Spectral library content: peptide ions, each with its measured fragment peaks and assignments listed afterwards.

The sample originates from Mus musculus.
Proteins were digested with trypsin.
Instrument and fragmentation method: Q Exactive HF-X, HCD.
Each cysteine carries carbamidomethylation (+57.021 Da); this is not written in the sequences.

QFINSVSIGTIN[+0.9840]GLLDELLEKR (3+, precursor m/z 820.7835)
101.07 : 7.7 a1
104.05 : 8.8
120.08 : 28.2 imm F
129.10 : 10.2
136.08 : 45.0
175.12 : 11.2 y1
215.14 : 15.0
217.08 : 9.7
231.11 : 10.6
248.14 : 14.4 a2
276.13 : 21.2 b2
283.14 : 71.2
303.21 : 8.0 y2
303.93 : 49.2
311.14 : 55.2
311.18 : 8.7
332.11 : 7.0
440.18 : 42.8
515.27 : 7.0
555.26 : 11.4
593.35 : 16.0 y10^2+
650.86 : 14.5 y11^2+
707.39 : 9.3 y12^2+
778.94 : 7.3
782.91 : 100.0
786.44 : 34.1 y14^2+
787.45 : 12.0
810.45 : 9.3
814.79 : 14.2 prec-H2O^3+
815.11 : 15.2 prec-NH3^3+
828.47 : 9.5
828.99 : 28.8
838.43 : 15.8
838.93 : 17.8
847.43 : 8.7
861.48 : 7.2
878.00 : 23.0
878.51 : 30.9
886.49 : 21.4 y16^2+
902.49 : 18.5 y7
903.50 : 7.3
904.93 : 12.0
934.55 : 12.1
935.05 : 15.3
946.47 : 7.3
955.48 : 31.7
970.07 : 16.8
970.57 : 28.0
979.53 : 9.2 y18^2+
1005.58 : 12.9
1006.09 : 22.0
1012.00 : 18.7
1029.53 : 9.7 b10-H2O
1036.56 : 9.7 y19^2+
1076.54 : 17.0
1094.56 : 21.6
1098.60 : 8.2
1099.13 : 20.7
1185.69 : 8.0 y10
1300.70 : 27.9 y11
1301.72 : 13.6
1467.76 : 6.9
1564.83 : 9.6
2324.64 : 7.0
Probability correct: 0.99

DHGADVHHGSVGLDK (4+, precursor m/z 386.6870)
110.07 : 64.3 imm H
127.09 : 6.5
129.10 : 36.4 y1-H2O
130.09 : 8.7 y1-NH3
136.08 : 4.9
141.10 : 5.9
143.12 : 8.2
147.11 : 14.4 y1
155.08 : 11.6
155.09 : 10.7
171.11 : 3.9
175.12 : 13.8
187.14 : 4.3
212.10 : 5.2
215.74 : 18.7
244.13 : 4.0 y2-H2O
253.09 : 16.4 b2
262.14 : 20.9 y2
266.16 : 6.9 y5^2+
269.17 : 17.5
272.17 : 39.1
281.07 : 4.1
283.14 : 7.8
295.18 : 5.5
298.10 : 39.6
303.92 : 7.6
303.96 : 3.8
304.69 : 8.2
311.14 : 11.9
339.19 : 31.2
340.20 : 5.4
345.18 : 6.3
354.19 : 13.1
368.71 : 6.5
375.22 : 5.6 y3
395.71 : 4.4
400.27 : 25.5
424.22 : 13.0
431.23 : 5.1
432.25 : 30.8 y4
445.74 : 10.0
459.75 : 100.0
463.70 : 7.5 b9^2+
477.92 : 5.0
483.94 : 4.0
491.24 : 7.5
496.18 : 8.1 b5
498.21 : 9.3 b10-H2O^2+
499.27 : 14.0
507.22 : 13.2 b10^2+
508.23 : 10.1
514.26 : 5.4
519.24 : 5.5
525.26 : 6.1
537.33 : 15.2
550.34 : 4.7
585.26 : 5.7 b12^2+
608.36 : 8.6
621.37 : 7.7
647.33 : 6.7
693.35 : 3.9
732.31 : 4.8 b7
750.37 : 3.9
821.41 : 6.4
Probability correct: 0.99

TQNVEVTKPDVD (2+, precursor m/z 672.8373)
101.07 : 7.9 imm Q
102.06 : 6.8 imm E
119.08 : 19.3
129.10 : 26.1
147.11 : 5.4
173.13 : 5.3
175.12 : 12.2
182.13 : 11.3
183.11 : 18.0
186.12 : 11.0
195.08 : 11.0
200.14 : 31.3
201.12 : 6.3
210.12 : 8.2
211.11 : 8.6
212.10 : 5.3 b2-H2O
213.09 : 8.7 b2-NH3
214.12 : 6.6
228.14 : 10.4
230.11 : 49.4 b2
230.15 : 9.8
245.08 : 17.7
303.91 : 4.8
303.96 : 4.6
304.16 : 5.9
312.16 : 6.5 PDV internal
316.11 : 6.9
325.15 : 6.5 NVE-H2O internal
326.13 : 14.1
343.16 : 9.8 NVE internal
344.16 : 22.9 b3
415.23 : 7.4 a4
417.25 : 9.6
440.26 : 5.6
442.23 : 7.4 b8-NH3^2+
443.23 : 13.3 b4
445.19 : 17.7 y4
454.19 : 6.8
455.18 : 8.4
543.29 : 5.3
546.29 : 9.3
573.29 : 9.6 y5
655.81 : 4.1
656.32 : 4.8 y6-H2O
663.84 : 10.9
664.36 : 6.7
664.80 : 100.0
675.33 : 31.1
695.33 : 5.2
773.41 : 12.1 y7
786.37 : 4.6
804.37 : 32.5
805.41 : 5.1
875.41 : 36.6
884.44 : 5.7 y8-H2O
902.45 : 21.2 y8
975.53 : 4.1
986.44 : 6.5
1001.52 : 7.1 y9
1004.45 : 14.0
1103.58 : 4.8
1115.56 : 18.4 y10
1119.48 : 56.6
1218.56 : 5.7
Probability correct: 0.99